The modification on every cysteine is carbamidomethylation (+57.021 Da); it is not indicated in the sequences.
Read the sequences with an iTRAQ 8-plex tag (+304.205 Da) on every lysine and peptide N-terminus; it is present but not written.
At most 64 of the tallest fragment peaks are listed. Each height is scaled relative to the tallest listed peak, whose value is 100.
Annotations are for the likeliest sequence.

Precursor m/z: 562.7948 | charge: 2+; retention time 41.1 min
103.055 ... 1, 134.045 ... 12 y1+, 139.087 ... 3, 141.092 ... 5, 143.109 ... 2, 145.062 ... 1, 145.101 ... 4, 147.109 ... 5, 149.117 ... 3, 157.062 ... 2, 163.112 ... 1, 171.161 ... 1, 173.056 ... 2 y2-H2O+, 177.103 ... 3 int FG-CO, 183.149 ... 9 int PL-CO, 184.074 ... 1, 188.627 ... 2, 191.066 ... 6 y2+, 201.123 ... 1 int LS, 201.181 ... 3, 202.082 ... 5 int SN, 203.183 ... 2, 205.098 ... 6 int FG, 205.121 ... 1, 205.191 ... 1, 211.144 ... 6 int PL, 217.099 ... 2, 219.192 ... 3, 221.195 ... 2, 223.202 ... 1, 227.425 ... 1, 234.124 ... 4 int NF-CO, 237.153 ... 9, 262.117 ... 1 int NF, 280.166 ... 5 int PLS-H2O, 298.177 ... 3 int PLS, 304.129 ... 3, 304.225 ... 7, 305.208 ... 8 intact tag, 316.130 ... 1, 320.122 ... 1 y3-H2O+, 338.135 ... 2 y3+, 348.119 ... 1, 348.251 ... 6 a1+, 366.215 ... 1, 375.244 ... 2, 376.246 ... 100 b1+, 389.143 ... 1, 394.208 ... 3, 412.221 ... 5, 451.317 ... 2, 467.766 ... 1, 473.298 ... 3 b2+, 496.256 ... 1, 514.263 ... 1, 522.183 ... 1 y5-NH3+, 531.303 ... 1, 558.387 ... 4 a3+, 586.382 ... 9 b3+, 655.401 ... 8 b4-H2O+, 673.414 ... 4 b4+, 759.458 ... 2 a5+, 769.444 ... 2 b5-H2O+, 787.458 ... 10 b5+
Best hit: APLSNFGD
Posterior probability: 0.99
Error: -5.9 ppm | Share of listed intensity explained: 72% | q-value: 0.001 | From protein: HEXIM P-TEFb complex subunit 1 (HEXIM1, A0A452DPS3) | Residues: 313-320 | Taxon: Capra hircus | Residues the ladder does not order: none

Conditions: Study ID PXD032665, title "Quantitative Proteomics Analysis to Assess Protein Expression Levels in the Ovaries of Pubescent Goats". The sample was taken from Capra hircus. Recorded for this sample: strain: Anhui white goat; material: ovary; itraq mix: prepubertal and pubertal ovaries. Cleaved with trypsin. Mass spectrometer used: Q Exactive HF.